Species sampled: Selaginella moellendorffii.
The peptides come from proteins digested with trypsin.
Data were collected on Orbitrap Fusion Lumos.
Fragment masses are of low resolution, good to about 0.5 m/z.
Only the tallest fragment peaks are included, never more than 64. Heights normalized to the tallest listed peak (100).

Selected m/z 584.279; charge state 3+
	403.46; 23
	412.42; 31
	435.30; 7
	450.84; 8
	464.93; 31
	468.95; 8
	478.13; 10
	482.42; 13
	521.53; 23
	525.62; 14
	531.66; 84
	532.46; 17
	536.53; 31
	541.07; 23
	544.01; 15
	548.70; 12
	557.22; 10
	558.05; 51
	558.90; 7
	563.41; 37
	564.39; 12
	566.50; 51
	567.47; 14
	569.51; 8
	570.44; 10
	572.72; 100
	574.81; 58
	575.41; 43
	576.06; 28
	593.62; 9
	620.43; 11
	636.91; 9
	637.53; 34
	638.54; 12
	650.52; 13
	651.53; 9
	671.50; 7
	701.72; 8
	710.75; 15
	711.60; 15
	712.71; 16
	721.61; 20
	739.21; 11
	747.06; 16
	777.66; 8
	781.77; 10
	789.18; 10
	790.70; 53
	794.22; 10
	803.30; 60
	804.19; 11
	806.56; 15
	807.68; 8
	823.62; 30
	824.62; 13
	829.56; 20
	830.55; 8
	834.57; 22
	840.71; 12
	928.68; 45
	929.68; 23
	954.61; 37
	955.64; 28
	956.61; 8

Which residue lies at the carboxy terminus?
The residue is lysine (K).

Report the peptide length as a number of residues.
Residue count: 16.

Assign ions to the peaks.
566.50 y5
637.53 y6 +A
823.62 y7 +W
412.42 y7^2
829.56 b8
928.68 b9 +V
464.93 b9^2
558.05 b10^2 +W
593.62 b11^2 +A
636.91 b12^2 +S
710.75 b13^2 +M[Oxidation]
739.21 b14^2 +G
803.30 b15^2 +Q
620.43 y6-NH3
806.56 y7-NH3
567.47 y5 isotope
638.54 y6 isotope
807.68 y7-NH3 isotope
824.62 y7 isotope
830.55 b8 isotope
929.68 b9 isotope

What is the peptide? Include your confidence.
GAHVVYSDVWASM[Oxidation]GQK [95%]

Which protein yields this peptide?
ornithine carbamoyltransferase (SELMODRAFT_184194, D8SZY7), residues 274 to 289; it is shared, with other genes numbering 1.

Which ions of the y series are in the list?
y5, y6 and y7.

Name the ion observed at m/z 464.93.
Assignment for m/z 464.93: b9^2, i.e. the first 9 residues (GAHVVYSDV), charge 2+.